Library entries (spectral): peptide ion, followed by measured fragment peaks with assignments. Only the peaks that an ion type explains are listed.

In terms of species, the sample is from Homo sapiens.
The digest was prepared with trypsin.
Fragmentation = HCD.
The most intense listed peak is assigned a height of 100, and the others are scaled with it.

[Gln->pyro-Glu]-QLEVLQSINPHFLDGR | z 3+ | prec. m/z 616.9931
175.119 5 y1
185.166 3 int. VL-CO
197.129 5 a2
201.124 3 int. SI
213.161 3 int. VL
225.123 18 b2
232.141 25 y2
242.150 6 int. LQ
311.172 4 int. LQS-H2O
326.171 5 a3
329.182 3 int. LQS
354.166 64 b3
372.695 18 y6^2
421.220 26 y7^2
425.242 31 a4
453.235 72 b4
460.254 4 y4
478.240 12 y8^2
534.785 14 y9^2
566.322 23 b5
578.300 66 y10^2
607.324 12 y5
633.325 18 y11-H2O^2
633.818 55 y11-NH3^2
642.330 53 y11^2
689.863 4 y12-H2O^2
690.364 9 y12-NH3^2
698.870 74 y12^2
699.372 100 y12^2 13C
748.405 11 y13^2
748.910 12 y13^2 13C
763.403 3 b7-H2O
841.426 25 y7
955.475 12 y8
Confidence in the match: confident, 99%

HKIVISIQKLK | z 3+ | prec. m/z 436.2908
110.072 54 immonium H
129.103 89 y1-H2O
130.087 20 y1-NH3
147.113 28 y1
242.187 18 y2-H2O
248.152 17 b2-H2O
260.197 25 y2
266.162 27 b2
329.182 16 int. SIQ
361.235 26 b3-H2O
370.245 22 int. IQK
379.246 27 b3
388.293 26 y3
460.306 12 b4-H2O
478.314 35 b4
483.333 16 int. IQKL
498.342 34 y4-H2O
499.326 50 y4-NH3
516.350 36 y4
678.434 20 b6
716.468 100 y6
829.560 14 y7
Confidence in the match: confident, 99%

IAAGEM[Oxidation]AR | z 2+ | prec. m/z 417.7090
115.087 1 int. AA-CO
129.065 2 int. AG
143.081 2 int. AA
157.133 55 a2
175.118 7 y1
185.128 54 b2
187.070 2 int. GE
246.156 3 y2
256.164 2 b3
290.130 2 y5^2
325.648 9 y6^2
329.190 2 y3-CH4SO
361.166 2 y7^2
393.191 4 y3
515.256 16 y5-CH4SO
522.233 5 y4
579.254 35 y5
586.292 63 y6-CH4SO
650.290 100 y6
657.329 35 y7-CH4SO
721.327 57 y7
Confidence in the match: confident, 99%

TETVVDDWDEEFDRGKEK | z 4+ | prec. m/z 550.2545
159.092 94 immonium W
173.129 41 int. TV-CO
201.124 25 int. TV
203.103 42 a2
213.087 5 b2-H2O
217.083 6 int. DE-CO
231.098 45 b2
245.076 15 int. DE
258.146 13 y2-H2O
274.120 14 int. DW-CO
276.156 7 y2
302.114 5 int. DW
314.135 50 b3-H2O
332.146 28 b3
403.219 5 a4
413.203 35 b4-H2O
431.215 19 b4
495.752 5 y8-H2O^2
504.763 25 y8^2
560.273 28 y9-H2O^2
569.282 46 y9^2
617.374 14 y5
617.790 13 y10-H2O^2
618.286 14 y10-NH3^2
626.796 100 y10^2
719.832 22 y11^2
760.332 7 b7
768.841 6 y12-NH3^2
777.348 19 y12^2
825.854 6 y13-H2O^2
834.863 26 y13^2
879.469 22 y7
884.402 17 y14^2
1008.512 7 y8
1252.593 6 y10
Confidence in the match: confident, 99%